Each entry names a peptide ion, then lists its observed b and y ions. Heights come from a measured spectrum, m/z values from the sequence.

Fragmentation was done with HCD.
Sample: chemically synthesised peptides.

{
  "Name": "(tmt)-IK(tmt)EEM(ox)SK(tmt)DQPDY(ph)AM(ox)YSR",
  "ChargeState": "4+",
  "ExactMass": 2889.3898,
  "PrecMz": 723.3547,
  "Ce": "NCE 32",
  "ions": [[175.119, 22, "y1"], [262.151, 11, "y2"], [343.254, 6, "b1"], [350.760, 8, "b2++"], [415.281, 15, "b3++"], [425.214, 8, "y3"], [479.802, 17, "b4++"], [517.312, 6, "b7+++"], [549.702, 7, "y8++"], [553.320, 4, "b5++"], [555.655, 100, "b8+++"], [598.341, 36, "b9+++"], [643.287, 2, "y5"], [669.034, 23, "b11+++"], [750.044, 4, "b12+++"], [773.723, 5, "b13+++"], [822.735, 3, "b14+++"], [849.873, 4, "y11++"], [886.316, 8, "y6"], [897.008, 4, "b9++"], [906.100, 4, "b16+++"], [1098.396, 7, "y8"]]
}

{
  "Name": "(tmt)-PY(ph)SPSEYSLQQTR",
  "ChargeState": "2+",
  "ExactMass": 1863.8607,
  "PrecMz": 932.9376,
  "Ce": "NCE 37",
  "ions": [[175.119, 82, "y1"], [276.167, 22, "y2"], [404.225, 36, "y3"], [532.284, 35, "y4"], [570.253, 45, "b2"], [645.368, 30, "y5"], [657.285, 69, "b3"], [732.400, 38, "y6"], [841.369, 17, "b5"], [895.463, 69, "y7"], [970.412, 65, "b6"], [1024.506, 22, "y8"], [1111.538, 12, "y9"], [1133.475, 22, "b7"], [1208.591, 100, "y10"], [1220.507, 10, "b8"], [1295.623, 40, "y11"], [1333.591, 7, "b9"], [1461.650, 13, "b10"], [1538.652, 15, "y12"], [1690.756, 28, "b12"]]
}

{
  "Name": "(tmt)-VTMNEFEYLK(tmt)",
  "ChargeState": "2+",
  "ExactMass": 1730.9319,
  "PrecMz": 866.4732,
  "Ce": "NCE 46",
  "ions": [[329.239, 100, "b1"], [376.276, 49, "y1"], [430.286, 72, "b2"], [561.327, 29, "b3"], [652.423, 16, "y3"], [675.370, 43, "b4"], [781.466, 7, "y4"], [804.412, 44, "b5"], [928.534, 4, "y5"], [951.481, 15, "b6"], [1080.523, 12, "b7"], [1243.587, 1, "b8"]]
}

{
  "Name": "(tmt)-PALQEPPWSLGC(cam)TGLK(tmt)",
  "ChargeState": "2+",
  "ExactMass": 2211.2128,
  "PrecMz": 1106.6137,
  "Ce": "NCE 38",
  "ions": [[327.223, 2, "b1"], [376.276, 54, "y1"], [398.260, 67, "b2"], [489.360, 9, "y2"], [511.344, 57, "b3"], [546.381, 26, "y3"], [639.403, 76, "b4"], [647.429, 18, "y4"], [674.368, 3, "y10++"], [722.895, 21, "y11++"], [768.445, 100, "b5"], [807.460, 11, "y5"], [864.481, 37, "y6"], [865.498, 18, "b6"], [962.551, 2, "b7"], [977.565, 15, "y7"], [1064.597, 22, "y8"], [1148.630, 3, "b8"], [1235.662, 5, "b9"], [1250.677, 5, "y9"], [1347.729, 13, "y10"], [1348.746, 10, "b10"], [1444.782, 38, "y11"]]
}

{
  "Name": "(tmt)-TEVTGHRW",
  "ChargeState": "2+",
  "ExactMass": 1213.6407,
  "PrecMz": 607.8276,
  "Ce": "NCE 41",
  "ions": [[331.218, 28, "b1"], [361.198, 16, "y2"], [460.260, 68, "b2"], [505.783, 23, "b7++"], [555.279, 14, "y4"], [559.329, 29, "b3"], [660.377, 50, "b4"], [717.398, 100, "b5"], [755.395, 26, "y6"], [854.457, 35, "b6"], [884.437, 19, "y7"]]
}

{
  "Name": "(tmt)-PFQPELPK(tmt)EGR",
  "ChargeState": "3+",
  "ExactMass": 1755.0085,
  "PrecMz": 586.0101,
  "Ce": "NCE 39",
  "ions": [[175.119, 48, "y1"], [232.140, 61, "y2"], [361.183, 9, "y3"], [408.250, 28, "y5++"], [464.793, 42, "y6++"], [474.291, 53, "b2"], [577.840, 40, "y8++"], [602.350, 100, "b3"], [698.424, 10, "b8++"], [699.403, 12, "b4"], [762.945, 18, "b9++"], [815.494, 32, "y5"], [828.445, 49, "b5"], [928.578, 13, "y6"], [941.529, 19, "b6"], [1057.620, 10, "y7"], [1154.673, 51, "y8"], [1429.800, 10, "y10"]]
}

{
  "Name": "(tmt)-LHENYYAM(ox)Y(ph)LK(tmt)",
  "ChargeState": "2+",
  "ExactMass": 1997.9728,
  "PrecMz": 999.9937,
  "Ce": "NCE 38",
  "ions": [[343.254, 100, "b1"], [376.276, 95, "y1"], [443.735, 6, "b5++"], [480.313, 62, "b2"], [489.360, 32, "y2"], [525.266, 3, "b6++"], [560.785, 4, "b7++"], [609.356, 44, "b3"], [723.399, 35, "b4"], [732.389, 16, "y3"], [828.870, 1, "y10++"], [879.425, 3, "y4"], [886.462, 45, "b5"], [950.462, 4, "y5"], [1049.525, 32, "b6"], [1113.525, 2, "y6"], [1120.562, 13, "b7"], [1276.589, 1, "y7"]]
}

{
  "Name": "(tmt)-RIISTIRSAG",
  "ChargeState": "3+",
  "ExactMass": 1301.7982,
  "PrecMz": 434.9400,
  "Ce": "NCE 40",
  "ions": [[147.076, 20, "y2"], [193.639, 77, "b1++"], [234.108, 6, "y3"], [250.181, 9, "b2++"], [302.674, 1, "y6++"], [306.723, 5, "b3++"], [350.239, 12, "b4++"], [386.271, 22, "b1"], [390.210, 29, "y4"], [400.763, 83, "b5++"], [457.305, 35, "b6++"], [459.274, 5, "y9++"], [499.355, 7, "b2"], [503.294, 45, "y5"], [604.341, 53, "y6"], [612.439, 2, "b3"], [691.373, 100, "y7"], [699.471, 2, "b4"], [800.519, 12, "b5"], [804.457, 22, "y8"], [913.603, 4, "b6"], [917.541, 12, "y9"]]
}

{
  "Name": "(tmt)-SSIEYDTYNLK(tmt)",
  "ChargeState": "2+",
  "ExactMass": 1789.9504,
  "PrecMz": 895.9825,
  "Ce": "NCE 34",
  "ions": [[317.202, 43, "b1"], [376.276, 93, "y1"], [404.234, 57, "b2"], [489.360, 36, "y2"], [517.318, 43, "b3"], [603.403, 43, "y3"], [646.361, 79, "b4"], [766.466, 21, "y4"], [809.424, 21, "b5"], [867.514, 86, "y5"], [924.451, 100, "b6"], [982.541, 29, "y6"], [1025.499, 21, "b7"], [1145.604, 36, "y7"], [1188.562, 14, "b8"], [1274.647, 29, "y8"], [1302.605, 29, "b9"], [1387.731, 14, "y9"], [1415.689, 14, "b10"], [1474.763, 14, "y10"]]
}

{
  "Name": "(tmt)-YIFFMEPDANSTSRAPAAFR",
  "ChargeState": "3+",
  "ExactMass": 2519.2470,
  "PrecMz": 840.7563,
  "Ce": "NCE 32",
  "ions": [[175.119, 33, "y1"], [393.234, 47, "b1"], [506.318, 27, "b2"], [561.314, 13, "y5"], [624.826, 100, "y12++"], [632.352, 13, "y6"], [653.386, 27, "b3"], [730.866, 40, "y14++"], [800.454, 20, "b4"], [931.495, 13, "b5"], [1007.976, 13, "y18++"], [1060.537, 20, "b6"], [1272.617, 7, "b8"]]
}

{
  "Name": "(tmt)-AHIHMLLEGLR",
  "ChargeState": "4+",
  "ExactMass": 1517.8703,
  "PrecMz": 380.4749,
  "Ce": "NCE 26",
  "ions": [[173.116, 1, "y3++"], [175.119, 16, "y1"], [273.821, 2, "b5+++"], [288.203, 4, "y2"], [344.708, 100, "b4++"], [345.224, 57, "y3"], [410.228, 84, "b5++"], [411.232, 9, "b9+++"], [438.266, 7, "b2"], [466.771, 47, "b6++"], [474.267, 41, "y4"], [523.313, 5, "b7++"], [551.350, 15, "b3"], [587.351, 11, "y5"], [688.409, 3, "b4"]]
}

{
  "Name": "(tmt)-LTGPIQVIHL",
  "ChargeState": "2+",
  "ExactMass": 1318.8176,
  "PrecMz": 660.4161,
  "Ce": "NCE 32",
  "ions": [[269.161, 100, "y2"], [343.254, 7, "b1"], [382.245, 15, "y3"], [444.302, 5, "b2"], [481.313, 3, "y4"], [501.323, 10, "b3"], [594.869, 22, "b9++"], [598.376, 1, "b4"], [609.372, 1, "y5"], [711.460, 11, "b5"], [839.519, 25, "b6"], [938.587, 30, "b7"], [977.578, 1, "y9"], [1051.671, 34, "b8"]]
}